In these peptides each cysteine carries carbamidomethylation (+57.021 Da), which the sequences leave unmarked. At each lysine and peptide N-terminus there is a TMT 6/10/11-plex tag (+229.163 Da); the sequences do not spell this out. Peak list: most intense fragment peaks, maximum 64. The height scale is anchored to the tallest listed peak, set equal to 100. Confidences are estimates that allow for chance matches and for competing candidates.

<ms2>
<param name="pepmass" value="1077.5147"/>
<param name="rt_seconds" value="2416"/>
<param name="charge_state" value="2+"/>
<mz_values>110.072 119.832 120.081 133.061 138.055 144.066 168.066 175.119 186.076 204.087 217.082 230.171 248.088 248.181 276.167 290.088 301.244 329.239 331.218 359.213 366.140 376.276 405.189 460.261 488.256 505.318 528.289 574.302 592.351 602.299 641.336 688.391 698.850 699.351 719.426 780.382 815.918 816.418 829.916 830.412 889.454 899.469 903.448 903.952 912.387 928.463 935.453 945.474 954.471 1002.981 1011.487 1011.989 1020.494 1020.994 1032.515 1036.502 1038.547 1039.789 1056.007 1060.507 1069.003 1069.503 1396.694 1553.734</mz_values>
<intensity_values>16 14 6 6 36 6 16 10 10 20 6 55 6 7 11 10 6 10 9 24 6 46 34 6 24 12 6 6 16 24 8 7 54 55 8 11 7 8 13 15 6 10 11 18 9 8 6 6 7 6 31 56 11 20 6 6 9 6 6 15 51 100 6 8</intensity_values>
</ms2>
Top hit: EENPTVRPEDYVFTDN
Estimated probability: 99%
Theoretical neutral mass: 2153.0116 Da | Mass error: +1.5 ppm | Intensity explained: 58% | Bonds covered: 12 of 15 | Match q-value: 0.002 | From protein: Complement C1s-1 subcomponent (C1s1, Q8CG14) | Residues: 600-615 | Organism: Mus musculus | Peptide ends: one end was not made by the enzyme
Ion assignments: 133.061 is y1; 248.088 is y2; 359.213 is b1; 488.256 is b2; 602.299 is b3; 699.351 is b4; 899.469 is b6; 641.336 is b9++; 1396.694 is b10; 698.850 is b10++; 780.382 is b11++; 829.916 is b12++; 903.448 is b13++; 1011.487 is b15++; 1038.547 is b7-NH3; 1002.981 is b15-NH3++; 331.218 is a1; 460.261 is a2; 574.302 is a3; 1069.003 is p-NH3++; 120.081 is Imm-F; 230.171 is intact tag; 830.412 is b12++ iso1; 903.952 is b13++ iso1; 1011.989 is b15++ iso1; 1069.503 is p-NH3++ iso1

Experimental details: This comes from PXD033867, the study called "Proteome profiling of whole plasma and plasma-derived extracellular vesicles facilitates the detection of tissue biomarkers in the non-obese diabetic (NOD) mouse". The sample was prepared from Mus musculus. Recorded for this sample: strain: NOD; fraction: HiRIEF fraction 02. Enzyme used for proteolysis: trypsin. The fragmentation method was HCD, and the measurements were made on Q Exactive HF.